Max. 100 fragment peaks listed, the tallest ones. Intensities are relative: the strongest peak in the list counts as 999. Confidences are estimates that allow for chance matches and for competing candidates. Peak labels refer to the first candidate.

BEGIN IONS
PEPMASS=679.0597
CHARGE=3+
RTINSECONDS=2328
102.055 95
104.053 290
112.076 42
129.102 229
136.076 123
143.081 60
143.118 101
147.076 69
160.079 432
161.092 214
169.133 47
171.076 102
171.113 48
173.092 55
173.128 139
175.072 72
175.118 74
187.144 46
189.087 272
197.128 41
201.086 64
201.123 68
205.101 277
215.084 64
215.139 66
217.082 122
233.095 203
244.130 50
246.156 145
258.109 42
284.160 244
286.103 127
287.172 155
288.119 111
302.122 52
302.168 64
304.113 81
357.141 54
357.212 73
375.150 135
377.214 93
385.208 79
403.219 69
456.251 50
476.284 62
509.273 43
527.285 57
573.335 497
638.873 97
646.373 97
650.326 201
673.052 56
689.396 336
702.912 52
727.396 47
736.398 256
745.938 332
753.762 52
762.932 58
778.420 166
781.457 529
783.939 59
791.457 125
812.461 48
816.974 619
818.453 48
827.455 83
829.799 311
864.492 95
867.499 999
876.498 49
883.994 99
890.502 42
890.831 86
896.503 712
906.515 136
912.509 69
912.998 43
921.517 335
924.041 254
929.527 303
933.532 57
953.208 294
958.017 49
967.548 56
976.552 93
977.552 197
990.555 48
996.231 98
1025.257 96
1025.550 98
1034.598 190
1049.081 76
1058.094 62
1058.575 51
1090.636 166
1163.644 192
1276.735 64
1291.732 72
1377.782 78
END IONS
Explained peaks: {"175.118": "y1 +R", "246.156": "y2 +A", "650.326": "y6", "778.420": "y7 +K", "906.515": "y8 +K", "977.552": "y9 +A", "1090.636": "y10 +L", "1276.735": "y12 +SV", "638.873": "y12²⁺", "1377.782": "y13 +T", "689.396": "y13²⁺", "745.938": "y14²⁺ +I", "781.457": "y15²⁺ +A", "816.974": "y16²⁺ +A", "867.499": "y17²⁺ +T", "924.041": "y18²⁺ +L", "967.548": "y19²⁺ +S", "189.087": "b2 +TS", "302.168": "b3 +L", "403.219": "b4 +T", "171.076": "b2-H2O", "284.160": "b3-H2O", "385.208": "b4-H2O", "527.285": "b6-H2O", "161.092": "a2", "673.052": "precursor-H2O³⁺", "244.130": "int TAA", "357.212": "int LTAA", "102.055": "Imm-E"}
Candidate peptides:
1) TSLTAAITSVLAKKGFAEAR | 99%
Modifications: none; Formula: C90H155N25O28; Calculated monoisotopic mass: 2034.1473 Da; Error: +4.9 ppm; Explained intensity: 40%; Backbone bonds with an ion: 15 of 19; Source protein: Elongation factor Tu (tuf, B2UQY9); Location: 26-45; Organism: Akkermansia muciniphila; Neutral mass: 2034.157 Da; Residues whose order the peaks leave open: S9-V10, G15-E18
Another precursor seems to contribute: MTSSEAVSIDLNRPMKEVLKELGKYPVTTR (5+), giving b2 233.095, y3 377.214, y4 476.284, y5 573.335, y6 736.398, y7 864.492, y8 921.517, y9 1034.598, y10 1163.644, y11 1291.732

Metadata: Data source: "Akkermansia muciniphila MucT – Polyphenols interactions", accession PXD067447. The origin of the sample is Akkermansia muciniphila ATCC BAA-835. Recorded for this sample: strain: MucT (ATCC BAA-835); material: cells; medium: basal medium; treatment: vehicle control; time: 12 h. The digestion used trypsin. For these measurements the instrument was Orbitrap Exploris 480 and fragmentation was done by HCD.